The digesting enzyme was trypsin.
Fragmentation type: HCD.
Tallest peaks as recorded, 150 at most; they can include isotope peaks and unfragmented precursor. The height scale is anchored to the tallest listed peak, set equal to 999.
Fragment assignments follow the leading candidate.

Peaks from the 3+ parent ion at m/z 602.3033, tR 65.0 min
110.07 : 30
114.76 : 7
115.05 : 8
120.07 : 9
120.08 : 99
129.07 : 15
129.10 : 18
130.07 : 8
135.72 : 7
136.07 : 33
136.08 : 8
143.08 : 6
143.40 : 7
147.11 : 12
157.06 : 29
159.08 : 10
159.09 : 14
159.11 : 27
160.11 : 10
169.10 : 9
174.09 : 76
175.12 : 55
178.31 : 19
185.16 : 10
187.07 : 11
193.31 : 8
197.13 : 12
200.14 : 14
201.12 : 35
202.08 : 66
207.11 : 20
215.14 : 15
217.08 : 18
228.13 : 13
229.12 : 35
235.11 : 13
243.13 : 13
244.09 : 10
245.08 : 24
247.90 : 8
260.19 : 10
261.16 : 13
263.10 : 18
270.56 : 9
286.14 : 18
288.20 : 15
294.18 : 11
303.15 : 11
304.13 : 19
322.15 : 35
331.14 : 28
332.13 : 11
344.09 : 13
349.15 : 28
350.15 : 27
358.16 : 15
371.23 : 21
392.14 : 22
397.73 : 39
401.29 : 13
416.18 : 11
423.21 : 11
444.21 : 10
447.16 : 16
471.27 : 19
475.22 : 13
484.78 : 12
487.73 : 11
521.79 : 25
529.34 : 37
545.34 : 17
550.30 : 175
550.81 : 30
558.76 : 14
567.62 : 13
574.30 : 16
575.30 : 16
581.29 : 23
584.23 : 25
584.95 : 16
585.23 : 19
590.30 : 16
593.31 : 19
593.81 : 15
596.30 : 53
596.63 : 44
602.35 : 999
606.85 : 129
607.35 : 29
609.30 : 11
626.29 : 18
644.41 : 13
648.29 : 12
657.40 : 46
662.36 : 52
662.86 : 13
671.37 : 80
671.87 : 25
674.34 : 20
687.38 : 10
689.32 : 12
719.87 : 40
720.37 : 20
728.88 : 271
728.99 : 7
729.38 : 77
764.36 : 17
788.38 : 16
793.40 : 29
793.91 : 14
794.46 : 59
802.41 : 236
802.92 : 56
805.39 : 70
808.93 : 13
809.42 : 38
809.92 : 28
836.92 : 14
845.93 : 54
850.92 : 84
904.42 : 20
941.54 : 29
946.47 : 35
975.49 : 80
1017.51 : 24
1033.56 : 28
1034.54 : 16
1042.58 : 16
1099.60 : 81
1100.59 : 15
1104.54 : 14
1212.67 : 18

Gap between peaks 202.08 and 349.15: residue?
The residue matching the gap of 147.07 is phenylalanine (F), residue mass 147.07.

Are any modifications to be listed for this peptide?
No reportable modification.

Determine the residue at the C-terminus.
Arginine (R)

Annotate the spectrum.
175.12 y(1), 288.20 y(2), 401.29 y(3), 529.34 y(4), 657.40 y(5), 794.46 y(6), 397.73 y(6)++, 941.54 y(7), 471.27 y(7)++, 1042.58 y(8), 521.79 y(8)++, 1099.60 y(9), 550.30 y(9)++, 1212.67 y(10), 606.85 y(10)++, 671.37 y(11)++, 728.88 y(12)++, 802.41 y(13)++, 845.93 y(14)++, 202.08 b(2), 349.15 b(3), 662.36 y(11)-H2O++, 719.87 y(12)-H2O++, 836.92 y(14)-H2O++, 331.14 b(3)-H2O, 332.13 b(3)-NH3, 174.09 a(2), 596.30 p-H2O+++, 159.08 int GT, 207.11 int SF-CO, 215.14 int EI-CO, 217.08 int DE-CO, 235.11 int SF, 243.13 int EI, 245.08 int DE, 263.10 int FD, 358.16 int DEI, 392.14 int FDE, 110.07 imm. H, 120.08 imm. F, 550.81 y(9)++ M+1, 596.63 p-H2O+++ M+1, 607.35 y(10)++ M+1, 662.86 y(11)-H2O++ M+1, 671.87 y(11)++ M+1, 720.37 y(12)-H2O++ M+1, 729.38 y(12)++ M+1, 802.92 y(13)++ M+1

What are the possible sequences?
NSFDEIGTFHQQILR
Est. probability: 99%
Not ruled out: nothing close